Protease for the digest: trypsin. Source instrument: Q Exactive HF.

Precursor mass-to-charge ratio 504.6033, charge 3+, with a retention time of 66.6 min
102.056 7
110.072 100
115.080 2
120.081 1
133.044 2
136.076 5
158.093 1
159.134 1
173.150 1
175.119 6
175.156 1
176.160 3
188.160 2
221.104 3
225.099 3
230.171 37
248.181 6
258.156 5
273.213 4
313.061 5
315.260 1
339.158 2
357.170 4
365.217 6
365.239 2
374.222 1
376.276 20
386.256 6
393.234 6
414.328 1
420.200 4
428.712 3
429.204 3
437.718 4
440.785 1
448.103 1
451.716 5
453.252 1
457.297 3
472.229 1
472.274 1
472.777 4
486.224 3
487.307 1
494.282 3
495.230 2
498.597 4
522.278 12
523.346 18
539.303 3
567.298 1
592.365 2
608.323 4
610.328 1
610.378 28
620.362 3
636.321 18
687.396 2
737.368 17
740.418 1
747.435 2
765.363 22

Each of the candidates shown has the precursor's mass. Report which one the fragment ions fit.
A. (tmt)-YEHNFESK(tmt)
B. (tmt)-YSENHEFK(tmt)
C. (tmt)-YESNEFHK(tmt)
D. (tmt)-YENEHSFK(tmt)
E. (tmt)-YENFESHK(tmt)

Candidate D. b and y ions matched in the spectrum: 3 for A, 4 for B, 3 for C, 11 for D and 4 for E.

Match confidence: 0.99
Assignments: y1 at 376.276, y2 at 523.346, y3 at 610.378, y4 at 747.435, y4++ at 374.222, b1 at 393.234, b2 at 522.278, b3 at 636.321, b4 at 765.363, b5++ at 451.716, b6++ at 495.230, y3-H2O at 592.365, y4-H2O++ at 365.217, b6-H2O++ at 486.224, a1 at 365.239, a2 at 494.282, a3 at 608.323, a4 at 737.368, prec-H2O+++ at 498.597, internal HS at 225.099, E immonium at 102.056, H immonium at 110.072, F immonium at 120.081, Y immonium at 136.076, whole tag at 230.171